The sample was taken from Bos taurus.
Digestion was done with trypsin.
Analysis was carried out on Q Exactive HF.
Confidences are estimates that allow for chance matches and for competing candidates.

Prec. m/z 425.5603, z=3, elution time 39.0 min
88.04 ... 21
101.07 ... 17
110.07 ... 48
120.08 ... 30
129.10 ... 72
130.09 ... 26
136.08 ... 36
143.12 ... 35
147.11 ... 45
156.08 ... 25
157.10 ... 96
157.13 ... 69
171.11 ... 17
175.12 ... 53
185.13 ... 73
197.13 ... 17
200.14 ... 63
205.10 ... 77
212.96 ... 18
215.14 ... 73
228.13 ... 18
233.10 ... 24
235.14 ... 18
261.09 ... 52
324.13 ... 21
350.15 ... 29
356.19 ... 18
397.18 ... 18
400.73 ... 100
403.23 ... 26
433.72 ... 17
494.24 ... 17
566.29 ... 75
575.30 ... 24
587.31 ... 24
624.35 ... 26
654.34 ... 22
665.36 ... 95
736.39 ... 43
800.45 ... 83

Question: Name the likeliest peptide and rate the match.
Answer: {"TMEIPKDALEK": 0.99}

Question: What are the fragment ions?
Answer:
147.11,y1
575.30,y5
800.45,y7
400.73,y7(2+)
587.31,y10(2+)
233.10,b2
129.10,y1-18
130.09,y1-17
205.10,a2
654.34,internal PKDALE
88.04,Imm-D

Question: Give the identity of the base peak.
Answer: m/z 400.73 is due to y7(2+), that is, the last 7 residues (PKDALEK), charge 2+.

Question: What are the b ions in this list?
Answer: b2.